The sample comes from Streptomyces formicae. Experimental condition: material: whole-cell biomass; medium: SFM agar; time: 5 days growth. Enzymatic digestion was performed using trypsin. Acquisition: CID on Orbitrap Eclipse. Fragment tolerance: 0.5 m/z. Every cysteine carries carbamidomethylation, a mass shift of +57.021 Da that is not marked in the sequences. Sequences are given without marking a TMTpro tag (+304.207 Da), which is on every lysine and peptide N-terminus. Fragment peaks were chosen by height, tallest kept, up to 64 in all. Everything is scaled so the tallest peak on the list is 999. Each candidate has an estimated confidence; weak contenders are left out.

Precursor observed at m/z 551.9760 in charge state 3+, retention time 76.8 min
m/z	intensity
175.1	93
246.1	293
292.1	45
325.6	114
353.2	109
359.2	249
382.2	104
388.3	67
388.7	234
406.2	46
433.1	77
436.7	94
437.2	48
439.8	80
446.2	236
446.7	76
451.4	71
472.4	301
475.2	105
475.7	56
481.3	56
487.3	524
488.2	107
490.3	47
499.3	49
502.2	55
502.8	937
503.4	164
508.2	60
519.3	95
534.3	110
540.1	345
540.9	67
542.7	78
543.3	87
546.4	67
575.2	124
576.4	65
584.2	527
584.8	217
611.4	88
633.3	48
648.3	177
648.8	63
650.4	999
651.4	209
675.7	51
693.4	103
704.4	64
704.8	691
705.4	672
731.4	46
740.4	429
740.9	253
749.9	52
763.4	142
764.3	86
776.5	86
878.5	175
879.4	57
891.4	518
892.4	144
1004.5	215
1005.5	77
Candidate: TLGEADLYQLAR, 0.99
Molecular formula: C67[13C]7H121N17[15N]2O23
Theoretical neutral mass: 1652.9058 Da
Mass error: +0.2 ppm
Intensity explained: 78%
Backbone bonds with an ion: 11 of 11
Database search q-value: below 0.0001
Protein: NACHT domain-containing protein (KY5_6371, A0A291QI41)
Protein positions: 56-67
Assigned peaks: 175.1 [y1], 246.1 [y2], 359.2 [y3], 487.3 [y4], 650.4 [y5], 325.6 [y5²⁺], 763.4 [y6], 382.2 [y6²⁺], 878.5 [y7], 439.8 [y7²⁺], 475.2 [y8²⁺], 540.1 [y9²⁺], 406.2 [b1], 519.3 [b2], 705.4 [b4], 353.2 [b4²⁺], 776.5 [b5], 388.7 [b5²⁺], 891.4 [b6], 446.2 [b6²⁺], 1004.5 [b7], 502.8 [b7²⁺], 584.2 [b8²⁺], 648.3 [b9²⁺], 704.8 [b10²⁺], 740.4 [b11²⁺], 633.3 [y5-NH3], 437.2 [b6-H2O²⁺], 575.2 [b8-H2O²⁺], 731.4 [b11-H2O²⁺], 488.2 [y4 13C], 651.4 [y5 13C], 764.3 [y6 13C], 879.4 [y7 13C], 892.4 [b6 13C], 1005.5 [b7 13C]